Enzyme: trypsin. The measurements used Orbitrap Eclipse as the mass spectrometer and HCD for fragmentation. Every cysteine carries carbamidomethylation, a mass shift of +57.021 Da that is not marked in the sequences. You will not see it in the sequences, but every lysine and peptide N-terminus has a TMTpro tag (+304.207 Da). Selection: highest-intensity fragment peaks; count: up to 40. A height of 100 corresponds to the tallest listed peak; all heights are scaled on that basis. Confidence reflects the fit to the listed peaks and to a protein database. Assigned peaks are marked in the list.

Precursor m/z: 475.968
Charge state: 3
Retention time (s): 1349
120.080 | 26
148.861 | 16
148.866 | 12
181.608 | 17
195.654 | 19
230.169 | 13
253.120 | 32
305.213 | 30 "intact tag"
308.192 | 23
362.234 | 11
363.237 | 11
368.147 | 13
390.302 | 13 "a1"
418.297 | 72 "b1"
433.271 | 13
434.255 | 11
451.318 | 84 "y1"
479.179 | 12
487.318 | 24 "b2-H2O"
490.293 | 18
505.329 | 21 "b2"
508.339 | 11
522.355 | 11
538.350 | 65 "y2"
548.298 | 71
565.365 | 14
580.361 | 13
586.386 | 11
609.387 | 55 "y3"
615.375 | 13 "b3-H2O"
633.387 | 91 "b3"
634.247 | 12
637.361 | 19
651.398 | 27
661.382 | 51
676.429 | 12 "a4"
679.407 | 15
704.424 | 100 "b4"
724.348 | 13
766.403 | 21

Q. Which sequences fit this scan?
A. ISQALASK
ID confidence: 99%

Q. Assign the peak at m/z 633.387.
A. Ion b3 is the peak at m/z 633.387: the first 3 residues (ISQ), charge 1+.

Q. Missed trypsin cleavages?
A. None present.

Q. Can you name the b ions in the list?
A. b1, b2, b3 and b4.